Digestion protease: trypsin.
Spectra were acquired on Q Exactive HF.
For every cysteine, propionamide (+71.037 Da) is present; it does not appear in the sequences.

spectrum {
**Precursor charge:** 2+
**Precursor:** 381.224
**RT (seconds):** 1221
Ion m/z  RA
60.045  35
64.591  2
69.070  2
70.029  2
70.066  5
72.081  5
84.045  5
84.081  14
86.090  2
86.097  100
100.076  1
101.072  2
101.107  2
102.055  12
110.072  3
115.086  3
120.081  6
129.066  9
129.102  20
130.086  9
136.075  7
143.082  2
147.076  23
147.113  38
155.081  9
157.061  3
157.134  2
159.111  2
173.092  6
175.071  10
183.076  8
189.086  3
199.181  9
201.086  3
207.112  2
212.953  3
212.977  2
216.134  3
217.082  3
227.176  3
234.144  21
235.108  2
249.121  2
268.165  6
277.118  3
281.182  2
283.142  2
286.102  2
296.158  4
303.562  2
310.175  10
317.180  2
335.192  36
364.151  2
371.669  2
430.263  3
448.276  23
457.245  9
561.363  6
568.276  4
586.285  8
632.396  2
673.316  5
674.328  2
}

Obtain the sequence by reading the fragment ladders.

Precursor m/z = 381.224, charge = 2+, neutral mass = 760.433 Da.

y series from the C-terminal end, starting value H2O + H+ (19.018):
y1 147.113: +128.095 = K
y2 234.144: +87.031 = S
y3 335.192: +101.048 = T
y4 448.276: +113.084 = L/I
y5 561.363: +113.087 = L/I
y6 632.396: +71.033 = A
End of the y ladder to MH+: 129.04 = E

With a calculated mass of 760.433 Da, EAIITSK is the matched peptide. Telling L from I takes more than these masses.

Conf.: near certain
Peak annotations:
  60.05 imm(S)
  84.05 imm(E-H2O)
  84.08 imm(K-NH3)
  86.10 imm(L/I)
  101.11 imm(K)
  102.06 a1
  129.10 y1-H2O
  130.09 y1-NH3
  147.11 y1
  173.09 a2
  183.08 b2-H2O
  189.09 TS internal
  199.18 II-CO internal
  201.09 b2
  216.13 y2-H2O
  227.18 II internal
  234.14 y2
  281.18 y5^2
  296.16 b3-H2O
  317.18 y3-H2O
  335.19 y3
  430.26 y4-H2O
  448.28 y4
  561.36 y5
  632.40 y6